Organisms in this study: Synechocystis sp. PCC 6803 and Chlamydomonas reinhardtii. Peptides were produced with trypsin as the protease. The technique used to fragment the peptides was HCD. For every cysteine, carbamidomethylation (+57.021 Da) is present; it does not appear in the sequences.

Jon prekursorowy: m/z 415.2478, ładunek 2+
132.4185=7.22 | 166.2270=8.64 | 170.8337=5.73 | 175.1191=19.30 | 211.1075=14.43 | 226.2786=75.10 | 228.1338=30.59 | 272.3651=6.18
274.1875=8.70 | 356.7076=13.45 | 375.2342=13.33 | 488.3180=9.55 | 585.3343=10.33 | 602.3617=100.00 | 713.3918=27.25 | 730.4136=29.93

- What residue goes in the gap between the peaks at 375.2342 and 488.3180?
  The gap comes to 113.0838. The residue that fits is leucine or isoleucine (L/I), residue mass 113.0841.

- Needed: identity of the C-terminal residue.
  Arginine [R].

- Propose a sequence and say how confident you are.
  VQNLTVR
Confidence in the match: firm

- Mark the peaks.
  * 175.1191 = y1
* 211.1075 = b2-NH3
* 228.1338 = b2
* 274.1875 = y2
* 356.7076 = y6-H2O 2+
* 375.2342 = y3
* 488.3180 = y4
* 585.3343 = y5-NH3
* 602.3617 = y5
* 713.3918 = y6-NH3
* 730.4136 = y6

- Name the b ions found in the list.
  b2.